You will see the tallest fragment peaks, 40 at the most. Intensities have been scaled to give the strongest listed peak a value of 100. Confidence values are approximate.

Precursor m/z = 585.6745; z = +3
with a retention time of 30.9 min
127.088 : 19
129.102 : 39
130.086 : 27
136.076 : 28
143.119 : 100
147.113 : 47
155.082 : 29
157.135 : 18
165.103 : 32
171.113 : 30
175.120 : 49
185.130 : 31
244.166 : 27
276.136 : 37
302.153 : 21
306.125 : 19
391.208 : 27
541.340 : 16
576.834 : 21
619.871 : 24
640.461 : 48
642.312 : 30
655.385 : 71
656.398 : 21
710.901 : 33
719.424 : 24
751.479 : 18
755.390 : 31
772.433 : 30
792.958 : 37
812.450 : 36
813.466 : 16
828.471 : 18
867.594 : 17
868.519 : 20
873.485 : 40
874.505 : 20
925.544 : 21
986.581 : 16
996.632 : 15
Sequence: AVFQANQENLPILK(me)R, probability 85%
Modified residues: methylation on K14; Chemical formula: C79H131N23O22; Theoretical neutral mass: 1753.9839 Da; Precursor mass error: +10.1 ppm; Explained intensity: 37%; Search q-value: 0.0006; Protein match: Sodium/potassium-transporting ATPase subunit alpha-1 (ATP1A1, P05023); Position in protein: 431-445; Taxon: Homo sapiens; Measured neutral mass: 1754.002 Da
Peak annotations:
| m/z | ion |
|---|---|
| 175.120 | y1 |
| 640.461 | y5 |
| 867.594 | y7 |
| 996.632 | y8 |
| 619.871 | y10++ |
| 655.385 | y11++ |
| 719.424 | y12++ |
| 792.958 | y13++ |
| 171.113 | b2 |
| 710.901 | y12-NH3++ |
| 143.119 | a2 |

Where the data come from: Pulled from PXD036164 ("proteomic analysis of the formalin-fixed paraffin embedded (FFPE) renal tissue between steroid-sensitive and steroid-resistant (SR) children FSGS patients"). The origin of the sample is Homo sapiens. Sample details: material: kidney biopsy, formalin-fixed paraffin-embedded; clinical group: focal segmental glomerulosclerosis (children). The digest was prepared with trypsin. Spectra from Q Exactive HF, fragmentation method HCD.